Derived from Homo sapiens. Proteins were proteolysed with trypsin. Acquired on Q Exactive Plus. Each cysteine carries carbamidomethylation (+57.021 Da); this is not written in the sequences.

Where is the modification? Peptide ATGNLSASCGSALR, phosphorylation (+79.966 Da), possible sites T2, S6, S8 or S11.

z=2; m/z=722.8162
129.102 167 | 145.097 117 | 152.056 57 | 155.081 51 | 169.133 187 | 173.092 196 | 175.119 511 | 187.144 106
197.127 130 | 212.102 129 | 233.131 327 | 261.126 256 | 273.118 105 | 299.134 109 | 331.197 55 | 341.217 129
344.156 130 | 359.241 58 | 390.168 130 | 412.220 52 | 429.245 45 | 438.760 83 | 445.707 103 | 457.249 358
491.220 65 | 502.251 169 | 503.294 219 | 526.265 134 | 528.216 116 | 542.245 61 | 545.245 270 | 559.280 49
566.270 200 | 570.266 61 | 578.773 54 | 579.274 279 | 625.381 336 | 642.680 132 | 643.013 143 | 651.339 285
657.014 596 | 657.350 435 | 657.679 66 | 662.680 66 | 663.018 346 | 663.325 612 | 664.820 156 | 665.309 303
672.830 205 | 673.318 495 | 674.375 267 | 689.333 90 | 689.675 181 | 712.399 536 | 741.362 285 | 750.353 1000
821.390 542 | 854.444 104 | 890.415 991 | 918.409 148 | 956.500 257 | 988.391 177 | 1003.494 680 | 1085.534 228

When tested against y7 at 750.353 and y8 at 821.390, the placement at S6 holds and the placement at S8 does not. The ion evidence from b2 at 173.092, b4 at 344.156 and y9 at 988.391 matches a modified S6 and not a modification on T2. y6 at 663.325, y7 at 750.353 and y8 at 821.390 will fit S6 but will not fit S11. It sits on S6: ATGNLS(+79.97)ASCGSALR.

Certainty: 99%
Fragment assignments: 145.097 [a2], 155.081 [b2-H2O], 173.092 [b2], 175.119 [y1], 212.102 [b3-H2O], 273.118 [int. TGN], 344.156 [b4], 359.241 [y3], 429.245 [y4-NH3], 445.707 [y9-H3PO4^2+], 502.251 [y10-H3PO4^2+], 503.294 [y5], 526.265 [b6-H3PO4], 559.280 [y11-H3PO4^2+], 663.325 [y6], 750.353 [y7], 821.390 [y8], 890.415 [y9-H3PO4], 988.391 [y9], 1003.494 [y10-H3PO4]